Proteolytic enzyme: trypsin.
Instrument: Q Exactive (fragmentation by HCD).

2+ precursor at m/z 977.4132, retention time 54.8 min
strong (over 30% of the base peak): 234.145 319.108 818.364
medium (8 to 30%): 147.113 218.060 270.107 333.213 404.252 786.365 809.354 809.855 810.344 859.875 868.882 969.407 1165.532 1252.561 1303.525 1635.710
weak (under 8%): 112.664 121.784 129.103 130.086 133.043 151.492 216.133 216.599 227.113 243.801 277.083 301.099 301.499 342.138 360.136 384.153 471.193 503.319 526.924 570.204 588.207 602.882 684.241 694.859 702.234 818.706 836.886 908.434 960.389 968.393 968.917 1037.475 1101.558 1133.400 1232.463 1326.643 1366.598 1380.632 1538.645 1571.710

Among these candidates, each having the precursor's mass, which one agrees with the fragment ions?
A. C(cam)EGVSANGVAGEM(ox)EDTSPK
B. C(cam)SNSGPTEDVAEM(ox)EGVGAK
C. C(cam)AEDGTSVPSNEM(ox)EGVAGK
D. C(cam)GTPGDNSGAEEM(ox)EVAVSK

Pick D, C(cam)GTPGDNSGAEEM(ox)EVAVSK.

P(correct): 99%
Ions assigned:
y16^2+: 818.364
b3: 319.108
y2: 234.145
y16-64^2+: 786.365
y4: 404.252
y16: 1635.710
y3: 333.213
b2: 218.060
y16-17^2+: 809.855
y11: 1165.532
y17^2+: 868.882
y12: 1252.561
y17-18^2+: 859.875
y16-18^2+: 809.354
y1: 147.113
PGD internal: 270.107
y16-64: 1571.710
y13: 1366.598
prec-18^2+: 968.393
y5: 503.319
y9: 1037.475
y8: 908.434
b6: 588.207
y1-18: 129.103
y15: 1538.645
y2-18: 216.133
b7-18: 684.241
b6-18: 570.204
PGDN internal: 384.153
y1-17: 130.086
prec-17^2+: 968.917
a1: 133.043
b3-18: 301.099
EM(ox) internal: 277.083
y17-64^2+: 836.886